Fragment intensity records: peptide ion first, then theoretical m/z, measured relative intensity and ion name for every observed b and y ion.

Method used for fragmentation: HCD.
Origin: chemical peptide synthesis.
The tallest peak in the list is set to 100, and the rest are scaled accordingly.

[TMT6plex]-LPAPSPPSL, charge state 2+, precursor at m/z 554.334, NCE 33
132.102 1 (y1)
219.134 3 (y2)
316.187 19 (y3)
343.254 30 (b1)
413.239 100 (y4)
440.307 3 (b2)
511.344 34 (b3)
597.324 3 (y6)
608.397 2 (b4)
695.429 87 (b5)

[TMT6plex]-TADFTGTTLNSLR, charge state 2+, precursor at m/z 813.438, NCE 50
175.119 100 (y1)
288.203 14 (y2)
331.218 42 (b1)
375.235 8 (y3)
402.255 19 (b2)
489.278 3 (y4)
517.282 96 (b3)
602.362 3 (y5)
664.350 21 (b4)
703.410 2 (y6)
765.398 8 (b5)
822.419 11 (b6)
861.479 2 (y8)
923.467 3 (b7)
1109.595 2 (y10)

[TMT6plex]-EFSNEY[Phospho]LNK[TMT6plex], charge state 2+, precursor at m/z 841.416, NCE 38
359.213 100 (b1)
376.276 57 (y1)
490.319 41 (y2)
506.281 41 (b2)
593.313 20 (b3)
603.403 24 (y3)
707.356 21 (b4)
836.399 29 (b5)
846.432 11 (y4)
975.475 4 (y5)
1079.428 11 (b6)
1089.518 4 (y6)
1176.550 7 (y7)
1192.512 5 (b7)
1306.555 8 (b8)
1323.618 5 (y8)

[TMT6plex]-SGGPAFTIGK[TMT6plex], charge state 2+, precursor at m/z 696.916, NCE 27
317.202 58 (b1)
374.224 26 (b2)
376.276 68 (y1)
431.245 82 (b3)
433.297 100 (y2)
546.381 51 (y3)
599.335 61 (b5)
647.429 75 (y4)
746.403 65 (b6)
794.497 40 (y5)
847.451 59 (b7)
865.534 18 (y6)
960.535 39 (b8)
962.587 40 (y7)
1017.557 23 (b9)
1019.609 25 (y8)
1076.630 31 (y9)

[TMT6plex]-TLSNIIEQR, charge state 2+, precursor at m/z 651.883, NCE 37
175.119 58 (y1)
303.178 71 (y2)
331.218 27 (b1)
432.220 6 (y3)
444.302 17 (b2)
531.334 18 (b3)
545.304 7 (y4)
645.377 100 (b4)
658.388 6 (y5)
758.461 72 (b5)
772.431 6 (y6)
859.463 20 (y7)
871.545 28 (b6)
972.547 23 (y8)
1000.588 24 (b7)
1128.646 19 (b8)

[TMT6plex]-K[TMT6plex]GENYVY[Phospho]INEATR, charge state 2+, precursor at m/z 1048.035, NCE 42
175.119 100 (y1)
276.167 25 (y2)
347.204 74 (y3)
476.246 25 (y4)
575.337 94 (b6++)
587.428 55 (b1)
590.289 23 (y5)
644.450 18 (b2)
696.852 58 (b7++)
703.373 20 (y6)
753.394 6 (b8++)
773.492 25 (b3)
810.415 8 (b9++)
887.535 33 (b4)
1045.471 6 (y8)
1050.598 35 (b5)
1149.667 26 (b6)
1208.535 10 (y9)
1322.578 8 (y10)
1392.697 8 (b7)
1508.642 12 (y12)

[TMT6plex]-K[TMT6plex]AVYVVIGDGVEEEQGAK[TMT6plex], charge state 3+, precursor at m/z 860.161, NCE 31
316.700 1 (y4++)
329.736 2 (b2++)
376.276 21 (y1)
379.270 10 (b3++)
447.313 12 (y2)
460.802 23 (b4++)
504.334 43 (y3)
510.336 58 (b5++)
559.871 100 (b6++)
587.428 3 (b1)
616.413 48 (b7++)
632.393 25 (y4)
644.923 15 (b8++)
658.465 2 (b2)
674.333 2 (y11++)
702.437 39 (b9++)
730.948 43 (b10++)
757.534 6 (b3)
761.435 22 (y5)
780.482 24 (b11++)
845.003 21 (b12++)
890.478 23 (y6)
909.524 14 (b13++)
920.597 7 (b4)
974.046 11 (b14++)
1038.075 8 (b15++)
1066.586 3 (b16++)
1102.104 2 (b17++)
1175.611 15 (y9)
1231.818 11 (b7)
1288.839 3 (b8)
1290.637 7 (y10)
1347.659 30 (y11)
1403.866 5 (b9)
1460.743 11 (y12)
1658.880 1 (y14)
1688.999 1 (b12)

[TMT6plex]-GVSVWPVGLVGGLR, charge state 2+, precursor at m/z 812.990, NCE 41
175.119 60 (y1)
287.192 57 (b1)
288.203 6 (y2)
345.224 4 (y3)
386.260 44 (b2)
402.246 13 (y4)
473.292 100 (b3)
501.314 8 (y5)
572.361 84 (b4)
614.398 4 (y6)
671.420 15 (y7)
758.440 60 (b5)
770.488 7 (y8)
855.493 3 (b6)
867.541 68 (y9)
954.561 5 (b7)
1011.582 13 (b8)
1053.620 29 (y10)
1124.667 4 (b9)
1152.689 9 (y11)
1223.735 1 (b10)
1239.721 19 (y12)
1338.789 5 (y13)

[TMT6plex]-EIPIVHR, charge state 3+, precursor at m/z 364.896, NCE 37
156.593 3 (y2++)
175.119 58 (y1)
312.178 23 (y2)
359.213 100 (b1)
367.737 2 (y6++)
411.246 43 (y3)
472.297 90 (b2)
524.330 13 (y4)
569.350 5 (b3)
621.383 5 (y5)
682.434 2 (b4)
734.467 4 (y6)

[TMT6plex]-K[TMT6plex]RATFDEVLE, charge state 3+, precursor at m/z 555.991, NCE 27
148.060 16 (y1)
261.145 17 (y2)
589.358 10 (b6++)
653.880 52 (b7++)
703.414 100 (b8++)
759.956 31 (b9++)

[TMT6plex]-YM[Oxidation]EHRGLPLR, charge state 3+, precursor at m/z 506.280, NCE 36
175.119 63 (y1)
288.203 1 (y2)
356.235 5 (y6++)
385.256 14 (y3)
393.234 8 (b1)
424.764 100 (y7++)
489.286 4 (y8++)
498.340 4 (y4)
510.250 2 (b6++)
540.269 2 (b2)
555.361 35 (y5)
566.792 11 (b7++)
615.319 4 (b8++)
669.312 9 (b3)
671.861 4 (b9++)
806.370 1 (b4)

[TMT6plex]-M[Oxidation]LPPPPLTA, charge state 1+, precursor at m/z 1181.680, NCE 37
191.103 4 (y2)
377.206 71 (b1)
401.239 16 (y4)
490.290 47 (b2)
498.292 100 (y5)
587.342 17 (b3)
595.345 58 (y6)
692.398 46 (y7)